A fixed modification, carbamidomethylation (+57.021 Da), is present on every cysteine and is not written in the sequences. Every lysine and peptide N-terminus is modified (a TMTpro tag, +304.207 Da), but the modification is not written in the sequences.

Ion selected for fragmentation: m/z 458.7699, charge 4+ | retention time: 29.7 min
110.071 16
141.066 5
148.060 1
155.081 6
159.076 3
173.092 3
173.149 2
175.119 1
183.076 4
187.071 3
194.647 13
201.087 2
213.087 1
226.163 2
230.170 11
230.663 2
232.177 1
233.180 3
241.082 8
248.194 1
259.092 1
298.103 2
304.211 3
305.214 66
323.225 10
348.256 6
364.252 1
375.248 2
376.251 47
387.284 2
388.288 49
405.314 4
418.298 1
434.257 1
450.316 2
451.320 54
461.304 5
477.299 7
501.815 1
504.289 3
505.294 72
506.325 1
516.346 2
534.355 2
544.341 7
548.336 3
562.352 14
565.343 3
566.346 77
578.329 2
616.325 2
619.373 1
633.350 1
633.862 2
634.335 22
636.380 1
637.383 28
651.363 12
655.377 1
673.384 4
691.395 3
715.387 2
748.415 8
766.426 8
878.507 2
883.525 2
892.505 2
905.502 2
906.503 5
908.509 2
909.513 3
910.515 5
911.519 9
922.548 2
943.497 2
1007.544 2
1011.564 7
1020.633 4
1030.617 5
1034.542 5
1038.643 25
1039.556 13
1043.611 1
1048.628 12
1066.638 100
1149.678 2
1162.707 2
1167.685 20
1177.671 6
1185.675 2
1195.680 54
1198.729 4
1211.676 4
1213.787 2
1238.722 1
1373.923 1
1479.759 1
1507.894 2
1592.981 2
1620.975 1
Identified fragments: 451.320: y1+; 226.163: y1++; 566.346: y2+; 637.383: y3+; 766.426: y4+; 1198.729: y5+; 376.251: b1+; 505.294: b2+; 634.335: b3+; 1066.638: b4+; 1195.680: b5+; 633.862: b6++; 548.336: y2-H2O+; 619.373: y3-H2O+; 748.415: y4-H2O+; 655.377: y6-H2O++; 616.325: b3-H2O+; 1048.628: b4-H2O+; 1177.671: b5-H2O+; 348.256: a1+; 477.299: a2+; 1038.643: a4+; 1167.685: a5+; 159.076: internal-AD-CO; 173.092: internal-EA-CO; 183.076: internal-EA-H2O; 187.071: internal-AD; 201.087: internal-EA; 241.082: internal-EE-H2O; 259.092: internal-EE; 534.355: internal-EK-CO; 544.341: internal-EK-H2O; 562.352: internal-EK; 673.384: internal-EEK-H2O; 691.395: internal-EEK; 305.214: whole tag
Peptide call: AEEKEADK (confident)
Mods: only the fixed ones
Precursor error: -0.2 ppm
Share of listed intensity explained: 72%
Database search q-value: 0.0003
Protein match: Brain acid soluble protein 1 (Basp1, Q05175)
Location: 69-76
Organism: Rattus norvegicus
Neutral mass: 1831.050 Da
Residues whose order the peaks leave open: none

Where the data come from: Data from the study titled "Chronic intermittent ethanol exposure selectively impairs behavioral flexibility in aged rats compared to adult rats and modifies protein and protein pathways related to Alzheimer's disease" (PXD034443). Organism of origin: Rattus norvegicus. The sample: material: hippocampus; time: young adult (8 weeks old at start); tmt mix: ethanol gavage and water gavage rats; fraction: 19. The digesting enzyme was trypsin. Instrument: Q Exactive HF.